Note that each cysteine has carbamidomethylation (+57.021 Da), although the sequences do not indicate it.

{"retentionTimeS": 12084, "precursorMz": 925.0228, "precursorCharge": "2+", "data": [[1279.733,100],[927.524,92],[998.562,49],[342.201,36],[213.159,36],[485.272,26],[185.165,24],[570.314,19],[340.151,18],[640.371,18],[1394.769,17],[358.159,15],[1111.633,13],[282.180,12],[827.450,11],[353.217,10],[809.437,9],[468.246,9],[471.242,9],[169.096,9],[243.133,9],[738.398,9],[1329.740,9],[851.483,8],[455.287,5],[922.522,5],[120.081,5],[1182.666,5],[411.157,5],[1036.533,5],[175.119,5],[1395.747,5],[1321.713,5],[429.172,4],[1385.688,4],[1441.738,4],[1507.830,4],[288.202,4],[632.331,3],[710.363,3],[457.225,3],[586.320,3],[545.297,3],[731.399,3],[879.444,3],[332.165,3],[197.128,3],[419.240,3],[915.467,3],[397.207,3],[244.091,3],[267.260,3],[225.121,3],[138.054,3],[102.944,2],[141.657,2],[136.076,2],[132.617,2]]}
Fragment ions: [(545.30, "y4"), (632.33, "y5"), (731.40, "y6"), (927.52, "y8"), (998.56, "y9"), (1111.63, "y10"), (1182.67, "y11"), (1279.73, "y12"), (640.37, "y12++"), (1394.77, "y13"), (1507.83, "y14"), (213.16, "b2"), (342.20, "b3"), (455.29, "b4"), (570.31, "b5"), (738.40, "b7"), (851.48, "b8"), (922.52, "b9"), (243.13, "y2-NH3"), (185.17, "a2"), (169.10, "internal-PA"), (197.13, "internal-PV"), (282.18, "internal-PAL"), (340.15, "internal-ELD-H2O"), (353.22, "internal-PALA"), (358.16, "internal-ELD"), (397.21, "internal-LDPA"), (471.24, "internal-LELD")]
Top hit: VLELDPALAPVVSRELQ, probability 0.99
Formula: C83H141N21O26 | Precursor error: -2.5 ppm | Bond coverage: 11 of 16 | Observed mass: 1848.031 Da

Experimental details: The sample was prepared from Homo sapiens. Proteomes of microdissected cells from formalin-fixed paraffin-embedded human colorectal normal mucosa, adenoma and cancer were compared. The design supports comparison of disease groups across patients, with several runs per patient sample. Experimental condition: material: colorectal tissue, microdissected cells (FFPE); clinical group: normal mucosa. Precursor fragmentation: HCD.